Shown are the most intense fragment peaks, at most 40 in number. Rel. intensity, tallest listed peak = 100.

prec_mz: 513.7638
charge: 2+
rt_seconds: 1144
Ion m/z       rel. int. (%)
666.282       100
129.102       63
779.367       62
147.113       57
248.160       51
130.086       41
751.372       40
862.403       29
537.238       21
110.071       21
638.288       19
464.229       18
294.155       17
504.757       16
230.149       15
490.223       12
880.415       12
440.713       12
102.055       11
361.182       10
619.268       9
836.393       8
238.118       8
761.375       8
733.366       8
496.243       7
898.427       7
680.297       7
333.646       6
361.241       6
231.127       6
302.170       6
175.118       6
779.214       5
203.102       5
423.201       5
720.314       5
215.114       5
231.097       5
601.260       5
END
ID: VH(+57.02)ENEITK
Certainty: 90%
Matched intensity: 84%; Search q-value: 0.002
Marked peaks: {"b5+": 666.28, "y1-H2O+": 129.10, "b6+": 779.37, "y1+": 147.11, "y2+": 248.16, "y1-NH3+": 130.09, "a6+": 751.37, "b7-H2O+": 862.40, "b4+": 537.24, "imm H": 110.07, "a5+": 638.29, "y7++": 464.23, "b2+": 294.16, "p-H2O++": 504.76, "y2-H2O+": 230.15, "b7+": 880.42, "b7++": 440.71, "imm E": 102.06, "y6+": 733.37, "b5++": 333.65, "y3+": 361.24, "b3+": 423.20}

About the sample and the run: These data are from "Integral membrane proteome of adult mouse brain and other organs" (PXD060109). Sample species: Mus musculus. Sample details: genotype: wild type; material: bladder; extract: integral membrane fraction (carbonate-extracted); time: adult. Enzyme: trypsin.